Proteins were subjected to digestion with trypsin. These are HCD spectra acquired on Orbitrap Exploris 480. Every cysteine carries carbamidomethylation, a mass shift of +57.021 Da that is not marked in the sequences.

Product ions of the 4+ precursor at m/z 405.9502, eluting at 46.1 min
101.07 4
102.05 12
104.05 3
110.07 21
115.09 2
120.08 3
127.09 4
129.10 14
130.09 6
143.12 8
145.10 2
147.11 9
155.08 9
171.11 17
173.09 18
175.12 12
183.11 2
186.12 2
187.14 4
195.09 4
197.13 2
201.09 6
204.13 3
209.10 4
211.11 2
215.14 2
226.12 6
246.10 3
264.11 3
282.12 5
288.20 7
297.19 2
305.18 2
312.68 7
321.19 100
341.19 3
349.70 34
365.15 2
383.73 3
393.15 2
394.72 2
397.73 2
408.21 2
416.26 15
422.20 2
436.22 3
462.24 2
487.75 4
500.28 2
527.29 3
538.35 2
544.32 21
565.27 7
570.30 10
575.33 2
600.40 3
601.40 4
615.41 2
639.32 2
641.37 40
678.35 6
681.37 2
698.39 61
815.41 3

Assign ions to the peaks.
- imm. E, 102.05
- imm. M, 104.05
- imm. H, 110.07
- y1-H2O, 129.10
- y1-NH3, 130.09
- y1, 147.11
- a2, 173.09
- y2-H2O, 186.12
- b2, 201.09
- y2, 204.13
- y3, 305.18
- y7++, 408.21
- y4, 436.22
- y5, 565.27
- y11++, 570.30
- y6, 678.35
- y7, 815.41

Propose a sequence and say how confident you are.
AEGSHPGGIHIEMTGK [0.99]

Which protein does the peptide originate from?
Phospho-2-dehydro-3-deoxyheptonate aldolase (RL2692, Q1MFU2, Rhizobium johnstonii), residues 384 to 399 (shared; other genes: 3).